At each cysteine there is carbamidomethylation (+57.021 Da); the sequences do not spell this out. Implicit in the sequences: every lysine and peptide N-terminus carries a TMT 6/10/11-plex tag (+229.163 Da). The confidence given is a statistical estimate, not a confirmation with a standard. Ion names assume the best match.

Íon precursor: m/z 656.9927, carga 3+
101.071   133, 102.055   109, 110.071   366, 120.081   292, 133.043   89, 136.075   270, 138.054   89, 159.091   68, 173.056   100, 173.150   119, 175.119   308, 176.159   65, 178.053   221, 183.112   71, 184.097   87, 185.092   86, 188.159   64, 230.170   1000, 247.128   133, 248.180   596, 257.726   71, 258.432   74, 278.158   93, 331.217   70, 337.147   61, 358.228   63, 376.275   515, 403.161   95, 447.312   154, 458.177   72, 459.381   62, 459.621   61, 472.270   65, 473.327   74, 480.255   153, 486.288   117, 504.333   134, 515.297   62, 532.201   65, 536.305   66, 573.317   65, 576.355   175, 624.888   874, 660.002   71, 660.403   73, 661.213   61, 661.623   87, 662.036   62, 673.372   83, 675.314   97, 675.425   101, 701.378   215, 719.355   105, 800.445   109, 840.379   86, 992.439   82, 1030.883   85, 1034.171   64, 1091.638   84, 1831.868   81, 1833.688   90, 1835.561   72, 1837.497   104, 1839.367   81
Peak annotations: 175.119 y1 +R, 480.255 y4 +SFA, 358.228 b1 +Q, 486.288 b2 +Q, 573.317 b3 +S, 701.378 b4 +Q, 800.445 b5 +V, 992.439 y9-CH4SO, 101.071 immonium Q, 120.081 immonium F, 230.170 intact tag
Top candidate: QQSQVLDAM[+15.9949]QDSFAR - 90%
Protein match: Clusterin (Clu, Q06890)
Residues: 167-181
Observed mass: 1967.956 Da
Order not shown by the fragments: L6-D11, S12-A14

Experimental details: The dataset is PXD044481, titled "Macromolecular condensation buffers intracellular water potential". The biological material was derived from Mus musculus. Recorded for this sample: material: primary lung fibroblasts; tmt channels: control, hypoosmotic, hyperosmotic, low temperature, high temperature (duplicates) mixed in one run. Digestion was done with trypsin. For these measurements the instrument was Q Exactive and fragmentation was done by HCD.